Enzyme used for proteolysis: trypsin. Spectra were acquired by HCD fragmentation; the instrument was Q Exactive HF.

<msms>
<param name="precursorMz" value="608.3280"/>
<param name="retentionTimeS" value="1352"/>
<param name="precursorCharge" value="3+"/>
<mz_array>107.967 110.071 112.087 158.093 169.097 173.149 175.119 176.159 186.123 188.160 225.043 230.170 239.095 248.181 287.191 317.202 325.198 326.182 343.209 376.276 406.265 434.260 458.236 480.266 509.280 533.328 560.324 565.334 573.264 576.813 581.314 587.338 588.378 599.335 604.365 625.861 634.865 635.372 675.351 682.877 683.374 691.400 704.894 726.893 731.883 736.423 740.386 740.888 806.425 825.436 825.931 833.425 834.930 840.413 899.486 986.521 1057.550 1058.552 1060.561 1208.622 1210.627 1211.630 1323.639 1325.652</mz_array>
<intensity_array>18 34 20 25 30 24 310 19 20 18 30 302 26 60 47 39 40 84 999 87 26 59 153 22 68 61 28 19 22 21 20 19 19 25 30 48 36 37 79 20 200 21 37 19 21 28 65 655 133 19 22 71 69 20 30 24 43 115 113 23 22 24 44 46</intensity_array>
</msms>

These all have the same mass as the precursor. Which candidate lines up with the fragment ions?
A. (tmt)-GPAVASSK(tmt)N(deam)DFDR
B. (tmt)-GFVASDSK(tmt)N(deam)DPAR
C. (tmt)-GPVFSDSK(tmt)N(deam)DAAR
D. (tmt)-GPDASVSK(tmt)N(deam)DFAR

B. Match counts for b and y ions: 2 for A, 14 for B, 2 for C and 2 for D.

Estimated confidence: 99%
Ions assigned: 175.119 [y1], 343.209 [y3], 458.236 [y4], 573.264 [y5], 509.280 [y7++], 287.191 [b1], 434.260 [b2], 533.328 [b3], 604.365 [b4], 691.400 [b5], 806.425 [b6], 625.861 [b8++], 683.374 [b9++], 740.888 [b10++], 158.093 [y1-NH3], 325.198 [y3-H2O], 326.182 [y3-NH3], 731.883 [b10-H2O++], 406.265 [a2], 169.097 [int PA], 560.324 [int DSK(tmt)], 675.351 [int DSK(tmt)N(deam)], 112.087 [R-NH3 immonium], 230.170 [tag ion]